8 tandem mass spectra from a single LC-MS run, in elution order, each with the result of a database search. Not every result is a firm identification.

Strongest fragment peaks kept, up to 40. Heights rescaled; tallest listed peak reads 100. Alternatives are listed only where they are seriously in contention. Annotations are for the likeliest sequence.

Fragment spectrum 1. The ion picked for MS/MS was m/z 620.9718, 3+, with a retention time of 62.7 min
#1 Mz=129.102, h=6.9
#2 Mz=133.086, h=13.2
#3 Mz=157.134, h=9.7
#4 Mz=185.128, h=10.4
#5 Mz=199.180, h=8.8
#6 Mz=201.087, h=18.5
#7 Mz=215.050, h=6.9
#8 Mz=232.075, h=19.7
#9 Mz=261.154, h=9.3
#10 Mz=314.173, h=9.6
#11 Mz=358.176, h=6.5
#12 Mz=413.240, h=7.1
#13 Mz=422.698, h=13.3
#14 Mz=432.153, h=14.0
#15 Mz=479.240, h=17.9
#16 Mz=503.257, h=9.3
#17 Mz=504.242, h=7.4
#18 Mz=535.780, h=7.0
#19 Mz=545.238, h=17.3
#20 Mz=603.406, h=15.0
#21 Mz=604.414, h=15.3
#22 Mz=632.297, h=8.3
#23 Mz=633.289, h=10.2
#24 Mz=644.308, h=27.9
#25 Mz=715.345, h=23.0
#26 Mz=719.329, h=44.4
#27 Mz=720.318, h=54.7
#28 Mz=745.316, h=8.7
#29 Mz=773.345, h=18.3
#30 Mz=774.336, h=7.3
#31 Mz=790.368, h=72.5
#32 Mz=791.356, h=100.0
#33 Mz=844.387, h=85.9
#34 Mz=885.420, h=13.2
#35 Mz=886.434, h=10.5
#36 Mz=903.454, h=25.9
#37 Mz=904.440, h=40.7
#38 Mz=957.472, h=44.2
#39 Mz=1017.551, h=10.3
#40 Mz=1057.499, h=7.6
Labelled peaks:
| m/z | ion |
|---|---|
| 261.154 | y2 |
| 504.242 | y4 |
| 633.289 | y5 |
| 720.318 | y6 |
| 791.356 | y7 |
| 904.440 | y8 |
| 232.075 | b2 |
| 432.153 | b4 |
| 545.238 | b5 |
| 644.308 | b6 |
| 715.345 | b7 |
| 844.387 | b8 |
| 957.472 | b9 |
| 129.102 | y1-H2O |
| 773.345 | y7-H2O |
| 774.336 | y7-NH3 |
| 886.434 | y8-H2O |
| 157.134 | internal-IA-CO |
| 185.128 | internal-IA |
| 201.087 | internal-AE |
| 314.173 | internal-AEI |
| 413.240 | internal-AEIV |
ID: AC(+57.02)AEIVAELIASENQ(+0.98)NK
Estimated confidence: 0.50
Competing matches: AC(+57.02)AEIVAELIASEN(+0.98)QNK [0.40]; AC(+57.02)AEIVAELIASENQN(+0.98)K [0.05]
The fragments leave the site open.
Species: Schizosaccharomyces pombe

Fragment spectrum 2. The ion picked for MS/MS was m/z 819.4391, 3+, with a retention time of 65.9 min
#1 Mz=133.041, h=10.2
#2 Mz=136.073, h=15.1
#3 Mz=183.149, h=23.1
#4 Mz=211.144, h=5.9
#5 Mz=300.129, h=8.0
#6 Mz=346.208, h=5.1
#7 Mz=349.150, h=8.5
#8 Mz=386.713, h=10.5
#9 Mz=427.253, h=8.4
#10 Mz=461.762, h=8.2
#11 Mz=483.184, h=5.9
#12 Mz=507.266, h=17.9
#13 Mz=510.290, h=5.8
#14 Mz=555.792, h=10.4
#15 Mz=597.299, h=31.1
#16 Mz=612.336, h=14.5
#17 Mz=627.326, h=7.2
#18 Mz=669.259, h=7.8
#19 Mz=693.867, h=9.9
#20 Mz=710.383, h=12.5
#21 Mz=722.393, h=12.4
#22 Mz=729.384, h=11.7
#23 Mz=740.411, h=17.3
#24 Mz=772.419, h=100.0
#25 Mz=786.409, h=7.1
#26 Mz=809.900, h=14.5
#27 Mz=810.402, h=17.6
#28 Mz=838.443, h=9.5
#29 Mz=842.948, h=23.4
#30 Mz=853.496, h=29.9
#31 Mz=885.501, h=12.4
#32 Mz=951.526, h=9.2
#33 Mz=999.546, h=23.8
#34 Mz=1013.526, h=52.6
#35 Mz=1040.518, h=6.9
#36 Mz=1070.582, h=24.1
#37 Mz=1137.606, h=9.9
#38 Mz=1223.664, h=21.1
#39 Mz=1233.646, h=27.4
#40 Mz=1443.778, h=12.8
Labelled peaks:
| m/z | ion |
|---|---|
| 346.208 | y3 |
| 1443.778 | y13 |
| 722.393 | y13 2+ |
ID: SDWPGLVKELEDTKAITPEQAK with an M+1 precursor
Estimated confidence: 0.25
Competing matches: none of these [0.75]

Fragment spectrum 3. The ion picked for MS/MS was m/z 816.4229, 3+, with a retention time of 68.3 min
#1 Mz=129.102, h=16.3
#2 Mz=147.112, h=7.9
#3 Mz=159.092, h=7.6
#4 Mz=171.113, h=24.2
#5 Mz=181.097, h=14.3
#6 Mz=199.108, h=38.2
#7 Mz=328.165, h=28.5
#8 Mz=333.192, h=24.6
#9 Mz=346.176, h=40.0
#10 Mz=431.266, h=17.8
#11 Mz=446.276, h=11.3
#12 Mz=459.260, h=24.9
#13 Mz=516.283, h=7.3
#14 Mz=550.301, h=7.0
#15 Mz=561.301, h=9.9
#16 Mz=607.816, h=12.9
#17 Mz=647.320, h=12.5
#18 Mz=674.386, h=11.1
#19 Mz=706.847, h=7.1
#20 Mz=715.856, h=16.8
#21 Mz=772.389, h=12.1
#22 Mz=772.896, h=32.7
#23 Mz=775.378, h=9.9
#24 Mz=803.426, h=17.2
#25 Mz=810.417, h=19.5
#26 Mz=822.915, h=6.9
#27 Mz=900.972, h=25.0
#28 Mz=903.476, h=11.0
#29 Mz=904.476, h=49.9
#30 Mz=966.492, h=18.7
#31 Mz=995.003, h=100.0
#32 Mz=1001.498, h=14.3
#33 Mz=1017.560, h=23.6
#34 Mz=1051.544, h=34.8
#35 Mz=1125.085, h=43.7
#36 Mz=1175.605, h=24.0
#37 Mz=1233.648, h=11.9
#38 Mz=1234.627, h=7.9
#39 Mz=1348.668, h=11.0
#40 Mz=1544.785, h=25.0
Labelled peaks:
| m/z | ion |
|---|---|
| 147.112 | y1 |
| 333.192 | y2 |
| 446.276 | y3 |
| 561.301 | y4 |
| 674.386 | y5 |
| 803.426 | y6 |
| 904.476 | y7 |
| 1017.560 | y8 |
| 1233.648 | y10 |
| 1348.668 | y11 |
| 1544.785 | y13 |
| 772.896 | y13 2+ |
| 900.972 | y16 2+ |
| 966.492 | y17 2+ |
| 995.003 | y18 2+ |
| 1051.544 | y19 2+ |
| 1125.085 | y20 2+ |
| 1175.605 | y21 2+ |
| 199.108 | b2 |
| 346.176 | b3 |
| 459.260 | b4 |
| 516.283 | b5 |
| 647.320 | b6 |
| 775.378 | b8 |
| 903.476 | b9 |
| 550.301 | b11 2+ |
| 607.816 | b12 2+ |
| 715.856 | b14 2+ |
| 772.389 | b15 2+ |
| 822.915 | b16 2+ |
| 1001.498 | b19 2+ |
| 129.102 | y1-H2O |
| 181.097 | b2-H2O |
| 328.165 | b3-H2O |
| 706.847 | b14-H2O 2+ |
| 171.113 | a2 |
| 431.266 | a4 |
| 810.417 | parent-H2O 3+ |
| 159.092 | imm(W) |
ID: PTFLGMGAKPVDSELTELDIWK
Estimated confidence: 0.99
Molecular formula: C112H175N25O34S | Calculated monoisotopic mass: 2446.2454 Da | Species: Schizosaccharomyces pombe

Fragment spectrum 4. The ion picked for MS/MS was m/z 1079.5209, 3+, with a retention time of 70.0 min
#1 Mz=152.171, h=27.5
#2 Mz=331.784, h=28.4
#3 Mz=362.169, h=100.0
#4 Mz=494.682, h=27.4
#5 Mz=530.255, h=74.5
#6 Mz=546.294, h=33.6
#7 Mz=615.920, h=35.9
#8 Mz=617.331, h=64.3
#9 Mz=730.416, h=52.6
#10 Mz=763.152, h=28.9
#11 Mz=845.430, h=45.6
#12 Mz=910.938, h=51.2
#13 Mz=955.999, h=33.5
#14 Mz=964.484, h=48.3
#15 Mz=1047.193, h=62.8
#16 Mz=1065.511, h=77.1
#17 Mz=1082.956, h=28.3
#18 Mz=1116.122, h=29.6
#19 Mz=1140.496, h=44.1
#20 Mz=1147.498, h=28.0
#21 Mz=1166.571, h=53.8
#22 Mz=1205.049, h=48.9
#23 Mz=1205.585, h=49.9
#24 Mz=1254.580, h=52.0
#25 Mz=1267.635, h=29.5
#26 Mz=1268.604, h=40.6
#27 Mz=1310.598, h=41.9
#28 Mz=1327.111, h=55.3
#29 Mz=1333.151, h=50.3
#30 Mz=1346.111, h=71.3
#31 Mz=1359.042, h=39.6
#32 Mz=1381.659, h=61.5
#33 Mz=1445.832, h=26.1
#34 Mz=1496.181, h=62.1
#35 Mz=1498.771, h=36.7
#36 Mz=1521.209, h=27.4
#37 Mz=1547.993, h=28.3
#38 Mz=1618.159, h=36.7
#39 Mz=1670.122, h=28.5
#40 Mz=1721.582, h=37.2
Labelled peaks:
| m/z | ion |
|---|---|
| 530.255 | y4 |
| 845.430 | y7 |
| 1065.511 | y9 |
| 1166.571 | y10 |
| 1267.635 | y11 |
| 1140.496 | y20 2+ |
| 1310.598 | y23 2+ |
| 1346.111 | y24 2+ |
| 1381.659 | y25 2+ |
| 362.169 | b3 |
| 546.294 | b5 |
| 617.331 | b6 |
| 730.416 | b7 |
ID: VFDLAALVQSHPEANS(+79.97)PITTGYTLTPEER
Estimated confidence: 0.65
Competing matches: VFDLAALVQS(+79.97)HPEANSPITTGYTLTPEER [0.20]; none of these [0.15]
The fragments leave the site open.
Species: Schizosaccharomyces pombe

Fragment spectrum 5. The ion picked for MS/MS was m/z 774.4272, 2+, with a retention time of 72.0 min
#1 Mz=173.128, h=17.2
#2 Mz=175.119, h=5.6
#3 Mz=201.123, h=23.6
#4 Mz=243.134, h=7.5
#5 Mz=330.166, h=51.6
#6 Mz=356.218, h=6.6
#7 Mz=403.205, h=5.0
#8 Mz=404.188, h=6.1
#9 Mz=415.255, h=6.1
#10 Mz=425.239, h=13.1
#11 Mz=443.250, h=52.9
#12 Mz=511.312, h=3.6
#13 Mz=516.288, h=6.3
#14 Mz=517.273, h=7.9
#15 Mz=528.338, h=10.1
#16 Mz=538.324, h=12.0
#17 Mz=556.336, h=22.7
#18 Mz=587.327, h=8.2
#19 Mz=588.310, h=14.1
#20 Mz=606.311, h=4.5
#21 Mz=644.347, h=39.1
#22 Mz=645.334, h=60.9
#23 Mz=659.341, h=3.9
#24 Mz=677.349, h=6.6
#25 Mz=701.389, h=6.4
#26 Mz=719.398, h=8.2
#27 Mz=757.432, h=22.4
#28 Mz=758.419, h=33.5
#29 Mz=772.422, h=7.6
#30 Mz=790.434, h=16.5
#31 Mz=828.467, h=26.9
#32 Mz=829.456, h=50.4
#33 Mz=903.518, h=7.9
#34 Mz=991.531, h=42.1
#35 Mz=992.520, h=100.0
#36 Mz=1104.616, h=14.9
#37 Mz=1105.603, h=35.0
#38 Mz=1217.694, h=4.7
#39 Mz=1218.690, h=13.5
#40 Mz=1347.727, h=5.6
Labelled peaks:
| m/z | ion |
|---|---|
| 175.119 | y1 |
| 404.188 | y3 |
| 517.273 | y4 |
| 588.310 | y5 |
| 645.334 | y6 |
| 758.419 | y7 |
| 829.456 | y8 |
| 992.520 | y9 |
| 1105.603 | y10 |
| 1218.690 | y11 |
| 1347.727 | y12 |
| 201.123 | b2 |
| 330.166 | b3 |
| 443.250 | b4 |
| 556.336 | b5 |
| 719.398 | b6 |
| 790.434 | b7 |
| 903.518 | b8 |
| 425.239 | b4-H2O |
| 538.324 | b5-H2O |
| 701.389 | b6-H2O |
| 772.422 | b7-H2O |
| 173.128 | a2 |
| 415.255 | a4 |
| 528.338 | a5 |
| 243.134 | internal-LE |
| 356.218 | internal-LEL |
ID: SLELLYALGALNN(+0.98)R
Estimated confidence: 0.75
Competing matches: SLELLYALGALN(+0.98)NR [0.15]
The fragments leave the site open.
Species: Schizosaccharomyces pombe

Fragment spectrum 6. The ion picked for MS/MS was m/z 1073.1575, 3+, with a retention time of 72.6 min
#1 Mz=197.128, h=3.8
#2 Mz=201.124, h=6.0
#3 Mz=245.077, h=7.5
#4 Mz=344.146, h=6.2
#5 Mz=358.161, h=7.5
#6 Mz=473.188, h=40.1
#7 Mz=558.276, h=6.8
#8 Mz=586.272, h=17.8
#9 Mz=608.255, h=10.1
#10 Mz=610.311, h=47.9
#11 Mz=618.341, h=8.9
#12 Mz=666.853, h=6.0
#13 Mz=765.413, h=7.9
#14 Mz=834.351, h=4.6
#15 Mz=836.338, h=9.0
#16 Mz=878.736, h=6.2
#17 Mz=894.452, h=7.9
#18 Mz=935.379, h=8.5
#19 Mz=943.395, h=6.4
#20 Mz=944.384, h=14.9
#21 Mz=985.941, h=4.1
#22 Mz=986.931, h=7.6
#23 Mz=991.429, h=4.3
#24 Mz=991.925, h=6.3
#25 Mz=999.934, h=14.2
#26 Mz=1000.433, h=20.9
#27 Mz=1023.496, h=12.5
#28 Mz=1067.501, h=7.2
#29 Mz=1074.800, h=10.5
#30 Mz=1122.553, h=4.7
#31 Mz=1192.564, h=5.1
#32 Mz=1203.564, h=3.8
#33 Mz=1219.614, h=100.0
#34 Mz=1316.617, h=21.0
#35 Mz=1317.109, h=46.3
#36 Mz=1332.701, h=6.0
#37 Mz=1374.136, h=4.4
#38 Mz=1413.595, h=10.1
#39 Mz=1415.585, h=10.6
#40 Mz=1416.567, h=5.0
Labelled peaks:
| m/z | ion |
|---|---|
| 618.341 | y6 |
| 765.413 | y7 |
| 894.452 | y8 |
| 1023.496 | y9 |
| 1122.553 | y10 |
| 1219.614 | y11 |
| 610.311 | y11 2+ |
| 1332.701 | y12 |
| 666.853 | y12 2+ |
| 1192.564 | y21 2+ |
| 1316.617 | y23 2+ |
| 344.146 | b3 |
| 473.188 | b4 |
| 586.272 | b5 |
| 834.351 | b7 |
| 943.395 | b16 2+ |
| 999.934 | b17 2+ |
| 1000.433 | b9-H2O |
| 991.429 | b17-NH3 2+ |
| 201.124 | a2 |
| 558.276 | a5 |
| 197.128 | internal-PV |
| 245.077 | internal-DE |
| 358.161 | internal-IDE |
| 991.925 | b17-NH3 2+ isotope |
| 1317.109 | y23 2+ isotope |
ID: DIDELPEPSNMKDYSEIPVEEFGAAMLR plus a sodium ion in place of a proton (+21.982 Da), site not determined
Estimated confidence: 0.40
Competing matches: none of these [0.60]

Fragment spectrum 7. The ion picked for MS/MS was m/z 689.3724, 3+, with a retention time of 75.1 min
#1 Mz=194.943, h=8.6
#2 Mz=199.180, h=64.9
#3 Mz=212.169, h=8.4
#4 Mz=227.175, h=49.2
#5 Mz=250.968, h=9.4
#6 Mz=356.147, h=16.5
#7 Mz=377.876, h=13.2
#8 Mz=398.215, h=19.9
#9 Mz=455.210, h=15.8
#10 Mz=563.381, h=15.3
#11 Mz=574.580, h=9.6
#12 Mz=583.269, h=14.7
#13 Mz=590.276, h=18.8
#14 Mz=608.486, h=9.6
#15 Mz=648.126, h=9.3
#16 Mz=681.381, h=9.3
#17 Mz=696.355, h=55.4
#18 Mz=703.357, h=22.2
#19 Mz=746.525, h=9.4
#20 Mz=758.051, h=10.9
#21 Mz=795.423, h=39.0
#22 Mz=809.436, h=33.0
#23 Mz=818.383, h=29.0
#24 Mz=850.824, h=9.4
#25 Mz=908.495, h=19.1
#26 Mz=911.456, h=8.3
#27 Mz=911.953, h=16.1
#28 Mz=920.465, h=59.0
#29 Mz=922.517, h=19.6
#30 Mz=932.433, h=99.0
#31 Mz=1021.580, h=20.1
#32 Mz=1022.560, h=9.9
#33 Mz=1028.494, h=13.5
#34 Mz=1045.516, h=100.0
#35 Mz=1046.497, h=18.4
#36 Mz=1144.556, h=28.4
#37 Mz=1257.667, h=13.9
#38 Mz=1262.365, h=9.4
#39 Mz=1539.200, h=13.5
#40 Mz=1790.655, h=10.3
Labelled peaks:
| m/z | ion |
|---|---|
| 590.276 | y5 |
| 703.357 | y6 |
| 818.383 | y7 |
| 932.433 | y8 |
| 1045.516 | y9 |
| 1257.667 | y11 |
| 920.465 | y16 2+ |
| 227.175 | b2 |
| 681.381 | b6 |
| 809.436 | b7 |
| 922.517 | b8 |
| 1021.580 | b9 |
| 1028.494 | y9-NH3 |
| 911.456 | y16-H2O 2+ |
| 911.953 | y16-NH3 2+ |
| 199.180 | a2 |
| 356.147 | internal-PEE |
| 455.210 | internal-PEEV |
| 583.269 | internal-PEEVQ |
| 696.355 | internal-PEEVQL |
ID: ILPEEVQLVLNDLNDDVK
Estimated confidence: 0.99
Molecular formula: C91H152N22O32 | Calculated monoisotopic mass: 2065.0943 Da | Species: Schizosaccharomyces pombe

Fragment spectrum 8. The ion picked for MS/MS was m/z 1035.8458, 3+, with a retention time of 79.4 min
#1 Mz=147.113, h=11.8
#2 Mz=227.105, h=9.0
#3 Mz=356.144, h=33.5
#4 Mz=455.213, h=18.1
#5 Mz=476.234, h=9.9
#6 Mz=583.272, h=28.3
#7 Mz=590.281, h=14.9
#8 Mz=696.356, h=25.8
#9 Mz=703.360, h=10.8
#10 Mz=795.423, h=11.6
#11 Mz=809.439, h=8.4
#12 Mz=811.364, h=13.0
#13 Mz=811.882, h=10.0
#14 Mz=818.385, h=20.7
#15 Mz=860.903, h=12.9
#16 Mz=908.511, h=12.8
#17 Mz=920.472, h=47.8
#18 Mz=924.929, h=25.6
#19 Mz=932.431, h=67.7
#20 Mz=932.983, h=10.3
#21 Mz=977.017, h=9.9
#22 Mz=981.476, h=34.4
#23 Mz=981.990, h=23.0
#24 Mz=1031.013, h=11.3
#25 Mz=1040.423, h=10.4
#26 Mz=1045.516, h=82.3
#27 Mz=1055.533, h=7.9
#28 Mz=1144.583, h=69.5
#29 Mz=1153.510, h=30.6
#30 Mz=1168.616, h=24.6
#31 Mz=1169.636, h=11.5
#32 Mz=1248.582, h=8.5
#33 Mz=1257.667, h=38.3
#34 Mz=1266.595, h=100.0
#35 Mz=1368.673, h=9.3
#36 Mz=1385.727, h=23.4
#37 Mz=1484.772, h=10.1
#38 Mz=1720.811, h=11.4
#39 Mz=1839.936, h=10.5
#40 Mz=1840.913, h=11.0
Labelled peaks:
| m/z | ion |
|---|---|
| 147.113 | y1 |
| 476.234 | y4 |
| 590.281 | y5 |
| 703.360 | y6 |
| 818.385 | y7 |
| 932.431 | y8 |
| 1045.516 | y9 |
| 1144.583 | y10 |
| 1257.667 | y11 |
| 1385.727 | y12 |
| 1839.936 | y16 |
| 920.472 | y16 2+ |
| 977.017 | y17 2+ |
| 1040.423 | b9 |
| 1153.510 | b10 |
| 1266.595 | b11 |
| 811.364 | b14 2+ |
| 1720.811 | b15 |
| 860.903 | b15 2+ |
| 924.929 | b16 2+ |
| 981.476 | b17 2+ |
| 1031.013 | b18 2+ |
| 1055.533 | b10-H3PO4 |
| 1168.616 | b11-H3PO4 |
| 1248.582 | b11-H2O |
| 356.144 | internal-PEE |
| 455.213 | internal-PEEV |
| 583.272 | internal-PEEVQ |
| 696.356 | internal-PEEVQL |
ID: IATNKES(+79.97)TDILPEEVQLVLNDLNDDVK
Estimated confidence: 0.75
Competing matches: IAT(+79.97)NKESTDILPEEVQLVLNDLNDDVK [0.10]; IATNKEST(+79.97)DILPEEVQLVLNDLNDDVK [0.05]
The fragments leave the site open.
Species: Schizosaccharomyces pombe

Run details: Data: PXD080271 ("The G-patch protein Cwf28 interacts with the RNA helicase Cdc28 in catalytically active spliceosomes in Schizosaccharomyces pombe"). Taxon: Schizosaccharomyces pombe. The study asks which proteins associate with the essential fission yeast G-patch protein Cwf28, to place it within the spliceosome. Native Cwf28-containing complexes were isolated by tandem affinity purification from a TAP-tagged strain and identified by LC-MS/MS. Two biological replicates were each measured in technical duplicate, with no control pulldown. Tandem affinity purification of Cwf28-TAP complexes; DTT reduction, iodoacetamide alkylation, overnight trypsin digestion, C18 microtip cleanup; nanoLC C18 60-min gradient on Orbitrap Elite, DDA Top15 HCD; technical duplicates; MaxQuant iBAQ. The sample: strain: h- cwf28-TAP::KanMX4; genotype: Cwf28 C-terminally TAP-tagged; material: tandem affinity purification eluate from cells; treatment: bait: Cwf28-TAP; medium: YE + 5S, 32 °C; extract: tandem affinity purification, tryptic digest. Digestion protease: trypsin. Mass spectrometer LTQ Orbitrap Elite, fragmentation HCD.